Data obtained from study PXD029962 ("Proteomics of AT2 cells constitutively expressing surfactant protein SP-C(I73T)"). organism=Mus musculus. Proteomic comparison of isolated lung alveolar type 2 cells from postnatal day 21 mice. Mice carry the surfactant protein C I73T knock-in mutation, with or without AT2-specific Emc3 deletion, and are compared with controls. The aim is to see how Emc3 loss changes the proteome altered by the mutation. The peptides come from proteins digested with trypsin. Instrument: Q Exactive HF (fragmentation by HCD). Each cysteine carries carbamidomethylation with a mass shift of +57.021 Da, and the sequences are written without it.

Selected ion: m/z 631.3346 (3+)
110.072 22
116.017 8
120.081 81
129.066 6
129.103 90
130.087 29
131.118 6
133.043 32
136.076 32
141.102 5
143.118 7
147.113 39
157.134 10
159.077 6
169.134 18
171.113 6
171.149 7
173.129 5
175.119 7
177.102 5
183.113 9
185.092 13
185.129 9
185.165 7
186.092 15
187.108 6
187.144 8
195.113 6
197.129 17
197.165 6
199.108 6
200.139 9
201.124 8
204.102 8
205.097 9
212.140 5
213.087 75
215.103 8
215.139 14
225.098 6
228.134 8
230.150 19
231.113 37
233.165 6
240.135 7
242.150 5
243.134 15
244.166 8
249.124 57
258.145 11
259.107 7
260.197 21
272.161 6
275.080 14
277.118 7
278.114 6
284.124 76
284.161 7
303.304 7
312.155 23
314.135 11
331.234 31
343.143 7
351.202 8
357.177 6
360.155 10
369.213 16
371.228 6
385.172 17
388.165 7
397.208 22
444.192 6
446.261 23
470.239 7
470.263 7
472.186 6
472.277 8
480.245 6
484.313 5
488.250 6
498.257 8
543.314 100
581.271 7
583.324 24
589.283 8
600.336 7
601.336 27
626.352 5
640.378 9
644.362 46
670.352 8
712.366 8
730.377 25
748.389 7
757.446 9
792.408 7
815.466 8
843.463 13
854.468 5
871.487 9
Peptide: EFTKLEICNLTPDALK
Probability correct: 0.99
Other candidates: -
Formula: C84H138N20O27S | Calculated mass: 1890.9761 Da | Precursor error: +3.1 ppm | Intensity explained: 53% | Bonds covered: 10 of 15 | Protein match: Calpain-1 catalytic subunit (Capn1, O35350) | Measured neutral mass: 1890.982 Da
Fragment matches: 120.081 [immonium F] | 129.103 [y1-H2O] | 130.087 [y1-NH3] | 133.043 [immonium C(cam)] | 147.113 [y1] | 249.124 [a2] | 259.107 [b2-H2O] | 260.197 [y2] | 272.161 [y5^2+] | 277.118 [b2] | 284.124 [int. PDA] | 314.135 [int. TPD] | 331.234 [y3] | 360.155 [b3-H2O] | 371.228 [int. KLE] | 385.172 [int. TPDA] | 388.165 [int. ICN] | 397.208 [int. PDAL] | 446.261 [y4] | 472.277 [int. TKLE] | 484.313 [int. KLEI] | 488.250 [b4-H2O] | 543.314 [y5] | 601.336 [b5-H2O] | 626.352 [y6-H2O] | 644.362 [y6] | 730.377 [b6-H2O] | 748.389 [b6] | 757.446 [y7] | 843.463 [b7-H2O] | 854.468 [y8-NH3] | 871.487 [y8]